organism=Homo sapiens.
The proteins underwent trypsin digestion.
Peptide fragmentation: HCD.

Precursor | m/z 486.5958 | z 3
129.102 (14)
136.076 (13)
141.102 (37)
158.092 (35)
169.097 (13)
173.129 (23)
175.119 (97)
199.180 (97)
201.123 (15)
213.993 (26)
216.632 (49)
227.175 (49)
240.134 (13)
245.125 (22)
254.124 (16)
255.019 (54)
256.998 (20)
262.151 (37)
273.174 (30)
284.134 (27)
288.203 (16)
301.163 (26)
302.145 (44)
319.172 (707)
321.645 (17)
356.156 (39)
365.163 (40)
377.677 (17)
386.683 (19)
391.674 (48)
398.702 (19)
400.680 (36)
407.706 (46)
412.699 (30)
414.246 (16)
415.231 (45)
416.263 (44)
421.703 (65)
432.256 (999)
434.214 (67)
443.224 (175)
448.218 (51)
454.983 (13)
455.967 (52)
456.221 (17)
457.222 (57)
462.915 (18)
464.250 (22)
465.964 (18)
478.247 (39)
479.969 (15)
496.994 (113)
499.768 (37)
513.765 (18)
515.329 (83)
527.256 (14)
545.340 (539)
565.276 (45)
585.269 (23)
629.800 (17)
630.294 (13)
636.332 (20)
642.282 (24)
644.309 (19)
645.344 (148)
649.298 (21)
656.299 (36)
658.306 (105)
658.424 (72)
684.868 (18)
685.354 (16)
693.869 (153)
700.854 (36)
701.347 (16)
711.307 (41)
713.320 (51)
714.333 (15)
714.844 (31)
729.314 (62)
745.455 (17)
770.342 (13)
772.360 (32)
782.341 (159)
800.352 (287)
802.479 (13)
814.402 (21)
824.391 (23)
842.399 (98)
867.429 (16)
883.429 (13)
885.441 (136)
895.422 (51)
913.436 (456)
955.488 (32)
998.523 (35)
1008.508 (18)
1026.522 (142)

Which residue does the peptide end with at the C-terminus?
R, arginine.

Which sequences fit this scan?
APSRDEGSLLLGSR, 99%

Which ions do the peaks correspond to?
175.119 (y1), 262.151 (y2), 319.172 (y3), 432.256 (y4), 216.632 (y4++), 545.340 (y5), 273.174 (y5++), 658.424 (y6), 745.455 (y7), 802.479 (y8), 645.344 (y12++), 693.869 (y13++), 462.915 (y13+++), 169.097 (b2), 527.256 (b5), 656.299 (b6), 713.320 (b7), 800.352 (b8), 400.680 (b8++), 913.436 (b9), 457.222 (b9++), 1026.522 (b10), 513.765 (b10++), 158.092 (y1-NH3), 245.125 (y2-NH3), 301.163 (y3-H2O), 302.145 (y3-NH3), 414.246 (y4-H2O), 415.231 (y4-NH3), 636.332 (y12-H2O++), 684.868 (y13-H2O++), 685.354 (y13-NH3++), 782.341 (b8-H2O), 391.674 (b8-H2O++), 895.422 (b9-H2O), 448.218 (b9-H2O++), 1008.508 (b10-H2O), 141.102 (a2), 772.360 (a8), 885.441 (a9), 998.523 (a10), 173.129 (int SL-CO), 199.180 (int LL-CO), 201.123 (int SL), 227.175 (int LL), 456.221 (int PSRD), 642.282 (int PSRDEG)